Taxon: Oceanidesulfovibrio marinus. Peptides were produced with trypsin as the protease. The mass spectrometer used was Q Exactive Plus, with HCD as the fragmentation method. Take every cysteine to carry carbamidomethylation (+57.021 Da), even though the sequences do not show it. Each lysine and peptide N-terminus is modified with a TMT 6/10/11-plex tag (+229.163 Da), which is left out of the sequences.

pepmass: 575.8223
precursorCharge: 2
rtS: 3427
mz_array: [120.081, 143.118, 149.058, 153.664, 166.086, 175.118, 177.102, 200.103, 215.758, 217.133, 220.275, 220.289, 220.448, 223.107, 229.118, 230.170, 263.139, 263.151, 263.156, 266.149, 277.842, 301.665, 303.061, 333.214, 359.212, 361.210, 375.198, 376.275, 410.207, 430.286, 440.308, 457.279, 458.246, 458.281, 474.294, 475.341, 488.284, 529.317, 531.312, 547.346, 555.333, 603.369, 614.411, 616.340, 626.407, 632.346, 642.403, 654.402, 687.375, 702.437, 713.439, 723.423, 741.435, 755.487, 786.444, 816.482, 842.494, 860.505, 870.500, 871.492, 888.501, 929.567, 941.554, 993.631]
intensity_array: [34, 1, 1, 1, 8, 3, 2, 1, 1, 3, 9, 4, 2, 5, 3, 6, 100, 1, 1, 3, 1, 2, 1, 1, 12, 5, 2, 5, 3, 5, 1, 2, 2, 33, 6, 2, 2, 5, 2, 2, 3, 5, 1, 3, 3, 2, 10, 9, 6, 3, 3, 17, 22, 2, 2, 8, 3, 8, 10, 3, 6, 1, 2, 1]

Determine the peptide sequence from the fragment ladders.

The neutral mass is 1149.630 Da for the 2+ precursor at m/z 575.8223.

From a start of water plus a proton (19.018), the y ions read from the C-terminal end:
y1 166.086: +147.068 = F
y2 263.139: +97.053 = P
y3 410.207: +147.068 = F
Beyond the last y ion, up to the whole peptide (MH+): 740.43 = a stretch of undetermined residues

b series from the N-terminal end, starting value H+ (1.007):
b1 359.212: +358.205 = E with the terminal +229.16
b2 458.281: +99.069 = V
b3 555.333: +97.052 = P
b4 654.402: +99.069 = V
b5 741.435: +87.033 = S
b6 888.501: +147.066 = F
From: last b ion; to: whole peptide (MH+ - H2O); difference: 244.13 = possibly F + P, or L/I + M

Peptide: EVPVSFPF | calculated mass: 1149.627 Da.

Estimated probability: 0.99
Ions assigned:
263.139  y2
120.081  imm F
458.281  b2
741.435  b5
723.423  b5-H2O
359.212  b1
654.402  b4
860.505  a6
166.086  y1
230.170  cleaved tag
888.501  b6
430.286  a2
626.407  a4
410.207  y3
713.439  a5
555.333  b3